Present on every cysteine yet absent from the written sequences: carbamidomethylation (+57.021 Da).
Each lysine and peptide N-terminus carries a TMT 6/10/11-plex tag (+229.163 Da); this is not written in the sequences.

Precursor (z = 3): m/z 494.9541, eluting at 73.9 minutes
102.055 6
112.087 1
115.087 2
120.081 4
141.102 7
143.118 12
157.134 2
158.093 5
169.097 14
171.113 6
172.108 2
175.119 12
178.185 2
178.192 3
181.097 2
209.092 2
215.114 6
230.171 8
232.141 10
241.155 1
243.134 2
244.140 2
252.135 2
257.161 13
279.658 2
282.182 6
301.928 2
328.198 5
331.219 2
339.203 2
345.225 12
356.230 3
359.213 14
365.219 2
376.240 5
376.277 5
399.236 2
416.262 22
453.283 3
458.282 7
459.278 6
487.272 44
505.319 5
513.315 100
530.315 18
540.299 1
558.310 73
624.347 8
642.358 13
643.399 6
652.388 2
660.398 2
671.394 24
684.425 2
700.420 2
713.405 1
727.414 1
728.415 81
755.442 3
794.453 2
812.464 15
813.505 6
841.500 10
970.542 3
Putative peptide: EQALGLEPALGR
Match confidence: high
Other contenders: n/a
Calculated monoisotopic mass: 1481.8405 Da
Intensity explained: 90%
Bond coverage: 11 of 11
Taxon: Homo sapiens
Order not fixed by the main ion series: none
Identified fragments:
- y1, 175.119
- y2, 232.141
- y3, 345.225
- y4, 416.262
- y5, 513.315
- y5 2+, 257.161
- y6, 642.358
- y7, 755.442
- y8, 812.464
- b1, 359.213
- b2, 487.272
- b3, 558.310
- b4, 671.394
- b5, 728.415
- b6, 841.500
- b7, 970.542
- y1-NH3, 158.093
- y2-NH3, 215.114
- y3-NH3, 328.198
- y4-NH3, 399.236
- y6-H2O, 624.347
- y8-H2O, 794.453
- b3-H2O, 540.299
- a1, 331.219
- a2, 459.278
- a3, 530.315
- a4, 643.399
- a5, 700.420
- a6, 813.505
- int. PA-CO, 141.102
- int. LG-CO, 143.118
- int. PA, 169.097
- int. LG, 171.113
- int. LE, 243.134
- int. PAL, 282.182
- int. PALG, 339.203
- Imm-E, 102.055
- Imm-R-NH3, 112.087
- tag ion, 230.171

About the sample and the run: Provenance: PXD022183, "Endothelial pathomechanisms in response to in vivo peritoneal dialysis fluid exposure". Organism(s): Homo sapiens. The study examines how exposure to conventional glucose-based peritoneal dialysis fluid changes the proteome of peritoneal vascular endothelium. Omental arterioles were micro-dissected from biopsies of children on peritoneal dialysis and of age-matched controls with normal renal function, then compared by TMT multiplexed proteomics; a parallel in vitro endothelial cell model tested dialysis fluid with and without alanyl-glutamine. The digestion used trypsin. Instrument and fragmentation method: Q Exactive, HCD.